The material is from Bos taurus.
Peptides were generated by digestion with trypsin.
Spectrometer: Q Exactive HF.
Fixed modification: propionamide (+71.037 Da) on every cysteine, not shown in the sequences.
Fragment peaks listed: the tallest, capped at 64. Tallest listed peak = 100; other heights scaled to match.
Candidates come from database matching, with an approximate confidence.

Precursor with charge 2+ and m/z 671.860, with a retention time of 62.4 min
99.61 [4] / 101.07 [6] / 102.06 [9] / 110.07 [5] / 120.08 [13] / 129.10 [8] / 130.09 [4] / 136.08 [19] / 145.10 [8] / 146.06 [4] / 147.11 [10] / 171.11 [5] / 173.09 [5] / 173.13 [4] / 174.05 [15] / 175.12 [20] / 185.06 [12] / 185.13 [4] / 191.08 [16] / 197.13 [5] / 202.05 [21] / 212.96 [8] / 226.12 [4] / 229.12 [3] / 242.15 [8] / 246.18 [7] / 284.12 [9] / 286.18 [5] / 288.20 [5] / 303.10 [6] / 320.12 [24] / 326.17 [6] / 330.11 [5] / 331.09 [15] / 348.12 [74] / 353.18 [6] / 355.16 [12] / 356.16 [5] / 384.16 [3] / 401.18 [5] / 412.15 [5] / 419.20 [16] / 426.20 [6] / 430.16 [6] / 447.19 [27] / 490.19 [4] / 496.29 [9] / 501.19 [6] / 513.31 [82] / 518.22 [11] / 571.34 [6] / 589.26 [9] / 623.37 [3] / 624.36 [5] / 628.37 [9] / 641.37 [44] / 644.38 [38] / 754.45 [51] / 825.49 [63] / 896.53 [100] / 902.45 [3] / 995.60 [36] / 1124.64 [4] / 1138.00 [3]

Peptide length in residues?
Length: 11 residues.

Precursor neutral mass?
The neutral mass is 1341.705 Da, from (m/z − 1.00728) × 2.

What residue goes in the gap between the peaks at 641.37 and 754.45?
That is a gap of 113.08, so it matches leucine or isoleucine (L/I) (residue mass 113.08).

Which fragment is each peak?
175.12	y1 +R
288.20	y2 +L
513.31	y4 +PQ
641.37	y5 +Q
754.45	y6 +L
825.49	y7 +A
896.53	y8 +A
995.60	y9 +V
1124.64	y10 +E
348.12	b2 +W[+31.9898]E
447.19	b3 +V
518.22	b4 +A
589.26	b5 +A
496.29	y4-NH3
330.11	b2-H2O
191.08	a1
320.12	a2
419.20	a3
171.11	internal-VA
185.13	internal-AL
226.12	internal-QP
229.12	internal-EV
242.15	internal-LQ
101.07	imm Q
102.06	imm E

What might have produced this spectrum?
W[+31.9898]EVAALQPQLR
Certainty: 90%

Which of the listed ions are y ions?
y1, y2, y4, y5, y6, y7, y8, y9 and y10.

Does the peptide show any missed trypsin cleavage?
Zero.

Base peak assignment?
m/z 896.53 is identified as y8, representing the last 8 residues (AALQPQLR), charge 1+.

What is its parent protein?
Cytochrome b-c1 complex subunit 2, mitochondrial (UQCRC2, P23004), residues 149 to 159 (not unique: other genes encoding it, 2).